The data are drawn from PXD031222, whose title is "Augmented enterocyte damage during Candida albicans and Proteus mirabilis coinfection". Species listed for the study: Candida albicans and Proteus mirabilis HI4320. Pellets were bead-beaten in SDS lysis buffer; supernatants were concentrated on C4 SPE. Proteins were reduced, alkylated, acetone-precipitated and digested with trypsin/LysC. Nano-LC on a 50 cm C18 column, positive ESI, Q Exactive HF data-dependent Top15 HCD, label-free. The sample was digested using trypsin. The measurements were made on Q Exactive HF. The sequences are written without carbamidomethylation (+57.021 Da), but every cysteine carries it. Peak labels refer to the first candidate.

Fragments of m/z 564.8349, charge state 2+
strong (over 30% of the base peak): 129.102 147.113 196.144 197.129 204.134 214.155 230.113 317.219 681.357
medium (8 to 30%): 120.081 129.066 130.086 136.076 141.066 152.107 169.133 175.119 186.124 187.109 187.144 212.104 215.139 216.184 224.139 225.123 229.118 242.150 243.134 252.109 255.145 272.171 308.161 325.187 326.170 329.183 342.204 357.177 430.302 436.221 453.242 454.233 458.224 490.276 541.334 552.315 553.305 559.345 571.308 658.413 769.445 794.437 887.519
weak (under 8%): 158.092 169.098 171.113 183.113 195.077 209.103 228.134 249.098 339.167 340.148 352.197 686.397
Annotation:
ion	m/z
y1-H2O	129.102
y1-NH3	130.086
y1	147.113
LG internal	171.113
y2-H2O	186.124
y2-NH3	187.109
LT-CO internal	187.144
LT-H2O internal	197.129
y2	204.134
TQ-H2O internal	212.104
a2	214.155
LT internal	215.139
b2-H2O	224.139
b2-NH3	225.123
QV internal	228.134
VE internal	229.118
TQ internal	230.113
b2	242.150
EI internal	243.134
y3	317.219
b3-H2O	325.187
b3-NH3	326.170
TQV internal	329.183
QVE-H2O internal	339.167
VEI internal	342.204
QVE internal	357.177
y4	430.302
b4-H2O	453.242
b4-NH3	454.233
TQVE internal	458.224
y5-H2O	541.334
b5-H2O	552.315
y5	559.345
y6	658.413
b6-H2O	681.357
y7-NH3	769.445
b7-H2O	794.437
y8	887.519
Candidates, best first:
1) QLTQVEILGK (99%)
Modifications: none; Elemental formula: C50H89N13O16; Calculated mass: 1127.6550 Da; Precursor error: +0.2 ppm; Backbone bonds with an ion: 7 of 9; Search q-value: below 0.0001; From protein: Adenylosuccinate lyase (purB, B4EVG0); Protein positions: 197-206; Protein's organism: Proteus mirabilis; Measured neutral mass: 1127.655 Da; Stretches of unproven order: Q1-L2, T3-Q4